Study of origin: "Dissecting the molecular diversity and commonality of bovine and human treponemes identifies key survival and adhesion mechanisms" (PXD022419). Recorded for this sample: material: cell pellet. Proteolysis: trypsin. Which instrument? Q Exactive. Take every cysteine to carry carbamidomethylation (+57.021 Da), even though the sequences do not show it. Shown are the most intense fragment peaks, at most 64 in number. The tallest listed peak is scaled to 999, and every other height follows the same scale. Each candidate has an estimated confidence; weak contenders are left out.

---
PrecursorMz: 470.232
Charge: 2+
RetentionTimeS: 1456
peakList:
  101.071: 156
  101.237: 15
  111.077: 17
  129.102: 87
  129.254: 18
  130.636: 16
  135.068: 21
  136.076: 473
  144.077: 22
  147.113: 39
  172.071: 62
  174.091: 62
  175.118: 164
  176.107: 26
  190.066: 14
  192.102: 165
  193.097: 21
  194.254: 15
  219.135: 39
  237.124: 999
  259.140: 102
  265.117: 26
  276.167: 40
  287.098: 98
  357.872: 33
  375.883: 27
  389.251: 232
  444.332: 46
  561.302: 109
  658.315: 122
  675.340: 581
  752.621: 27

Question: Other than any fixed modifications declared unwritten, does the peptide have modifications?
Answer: None.

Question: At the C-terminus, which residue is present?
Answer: It is arginine (R).

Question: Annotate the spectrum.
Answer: 175.118 -> y1 +R, 276.167 -> y2 +T, 389.251 -> y3 +L, 561.302 -> y5 +GD, 675.340 -> y6 +N, 265.117 -> b2 +TY, 259.140 -> y2-NH3, 658.315 -> y6-NH3, 237.124 -> a2, 144.077 -> NG-CO internal, 172.071 -> NG internal, 287.098 -> NGD internal, 136.076 -> imm(Y)

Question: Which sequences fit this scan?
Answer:
#1 TYNGDLTR	secure, 99%

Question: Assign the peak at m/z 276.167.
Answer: It is y2 at m/z 276.167: the last 2 residues (TR), charge 1+.

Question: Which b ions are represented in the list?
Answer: b2.

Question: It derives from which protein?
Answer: ATP-dependent protease subunit HslV (hslV, A0A0B7GQE6, Treponema phagedenis), residues 75 to 82.

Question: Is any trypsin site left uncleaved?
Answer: It has none.